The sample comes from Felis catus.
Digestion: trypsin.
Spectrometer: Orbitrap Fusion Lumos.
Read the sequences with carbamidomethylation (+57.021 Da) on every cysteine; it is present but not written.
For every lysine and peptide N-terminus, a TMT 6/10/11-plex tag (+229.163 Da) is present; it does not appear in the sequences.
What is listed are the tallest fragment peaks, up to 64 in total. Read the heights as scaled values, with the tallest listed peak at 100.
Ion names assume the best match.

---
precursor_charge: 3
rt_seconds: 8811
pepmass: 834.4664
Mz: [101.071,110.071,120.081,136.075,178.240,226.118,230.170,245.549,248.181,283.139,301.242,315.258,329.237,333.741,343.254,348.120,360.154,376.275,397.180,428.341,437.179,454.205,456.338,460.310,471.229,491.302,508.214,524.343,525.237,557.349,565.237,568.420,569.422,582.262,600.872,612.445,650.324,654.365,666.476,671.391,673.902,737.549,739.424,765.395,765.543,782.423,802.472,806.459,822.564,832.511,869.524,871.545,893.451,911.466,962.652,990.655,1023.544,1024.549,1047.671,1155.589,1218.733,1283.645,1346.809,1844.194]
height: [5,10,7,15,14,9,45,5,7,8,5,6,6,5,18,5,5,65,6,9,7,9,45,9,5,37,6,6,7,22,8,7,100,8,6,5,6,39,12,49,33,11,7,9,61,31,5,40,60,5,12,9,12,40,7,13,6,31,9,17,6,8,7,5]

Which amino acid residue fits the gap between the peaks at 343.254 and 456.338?
They sit 113.084 apart, and that matches leucine or isoleucine (L/I) (residue mass 113.084).

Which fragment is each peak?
{"y(1)": 376.275, "y(2)": 491.302, "y(3)": 654.365, "y(4)": 782.423, "y(5)": 911.466, "y(6)": 1024.549, "y(7)": 1155.589, "y(8)": 1283.645, "b(1)": 343.254, "b(2)": 456.338, "b(3)": 569.422, "b(4)": 666.476, "b(5)": 765.543, "b(6)": 822.564, "b(8)": 990.655, "b(9)": 1047.671, "b(11)": 1218.733, "b(12)": 1346.809, "y(4)-NH3": 765.395, "y(5)-H2O": 893.451, "a(1)": 315.258, "a(2)": 428.341, "a(5)": 737.549, "int. GPA": 226.118, "int. GPAG": 283.139, "int. PAGGN": 397.180, "int. PAGGNQ": 525.237, "imm(Q)": 101.071, "imm(Y)": 136.075, "tag ion": 230.170}

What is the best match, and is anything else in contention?
LILPVGPAGGNQMLEQYDK 0.99

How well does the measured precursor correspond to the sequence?
The calculated m/z equals 834.4661; accordingly, the error equals +0.3 ppm.